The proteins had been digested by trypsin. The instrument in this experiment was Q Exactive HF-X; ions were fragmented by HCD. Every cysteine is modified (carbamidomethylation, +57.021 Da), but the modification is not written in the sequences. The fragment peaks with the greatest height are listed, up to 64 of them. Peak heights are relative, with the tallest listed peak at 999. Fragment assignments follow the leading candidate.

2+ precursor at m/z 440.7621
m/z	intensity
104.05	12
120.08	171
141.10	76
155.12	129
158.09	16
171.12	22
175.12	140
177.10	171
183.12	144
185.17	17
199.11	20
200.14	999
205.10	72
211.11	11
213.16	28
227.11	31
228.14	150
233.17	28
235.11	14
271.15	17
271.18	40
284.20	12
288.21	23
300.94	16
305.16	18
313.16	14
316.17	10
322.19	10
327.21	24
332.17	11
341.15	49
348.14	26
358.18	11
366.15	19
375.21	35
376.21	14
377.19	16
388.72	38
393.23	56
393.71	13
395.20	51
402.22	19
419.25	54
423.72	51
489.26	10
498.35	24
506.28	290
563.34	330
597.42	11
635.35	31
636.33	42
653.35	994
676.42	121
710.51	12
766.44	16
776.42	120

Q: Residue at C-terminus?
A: Arginine, R.

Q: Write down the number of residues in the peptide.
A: It has 8 residues.

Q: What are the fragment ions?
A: 175.12 y1, 322.19 y2, 393.23 y3, 563.34 y5, 676.42 y6, 205.10 b2, 375.21 b4, 158.09 y1-NH3, 305.16 y2-NH3, 376.21 y3-NH3, 177.10 a2, 284.20 IGI internal, 120.08 immonium F

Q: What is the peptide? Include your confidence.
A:
- GFIGIAFR	0.99
Probable co-eluting peptide: NIFSMIR [z=2] - 228.14 b2, 288.21 y2, 419.25 y3, 506.28 y4, 653.35 y5, 766.44 y6